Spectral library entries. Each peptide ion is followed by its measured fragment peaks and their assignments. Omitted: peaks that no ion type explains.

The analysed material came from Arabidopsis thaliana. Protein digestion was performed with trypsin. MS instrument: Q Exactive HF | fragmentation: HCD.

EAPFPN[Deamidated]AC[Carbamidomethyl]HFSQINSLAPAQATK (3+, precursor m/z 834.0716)
147.113	8	y1
169.097	10	internal AP
173.092	24	a2
201.087	17	b2
201.123	9	internal SL
217.134	83	internal PF-CO
245.129	33	internal PF
280.129	22	b3-H2O
297.156	21	internal PAQ
298.137	10	b3
319.197	10	y3
368.193	13	internal APAQ
447.257	9	y4
581.213	8	internal PN[Deamidated]AC[Carbamidomethyl]H
615.347	100	y6
686.386	47	y7
728.279	11	internal PN[Deamidated]AC[Carbamidomethyl]HF
729.396	11	y14-H2O++
799.473	16	y8
886.499	22	y9
922.462	9	y17++
979.975	11	y18++
1000.543	32	y10
1019.498	12	y19-H2O++
1019.987	20	y19-NH3++
1028.501	76	y19++
1328.717	11	y13
Reliability: 0.98